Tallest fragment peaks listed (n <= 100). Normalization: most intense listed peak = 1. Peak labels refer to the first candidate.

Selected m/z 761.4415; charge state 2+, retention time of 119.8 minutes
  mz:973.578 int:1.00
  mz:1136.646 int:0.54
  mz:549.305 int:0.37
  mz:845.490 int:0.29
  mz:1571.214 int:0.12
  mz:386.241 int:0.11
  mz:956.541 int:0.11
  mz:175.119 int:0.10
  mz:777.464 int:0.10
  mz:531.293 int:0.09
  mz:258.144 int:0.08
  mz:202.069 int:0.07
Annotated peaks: 777.464 y6; 973.578 y8; 1136.646 y9; 258.144 b3; 386.241 b4; 549.305 b5; 531.293 b5-18
Possible sequences:
* SGIKYPVIVRFDK | fairly confident, 90%
Modified residues: none
Calculated mass: 1520.8715 Da
Precursor mass error: -2.0 ppm
Precursor neutral mass: 1520.868 Da

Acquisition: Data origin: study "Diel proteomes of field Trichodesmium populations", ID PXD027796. The sample: organism: Trichodesmium; material: colonies of mixed morphology; setting: open ocean surface, subtropical Atlantic; extract: SDS protein extract, tryptic digest. Proteins were digested with trypsin. Source instrument: Q Exactive HF.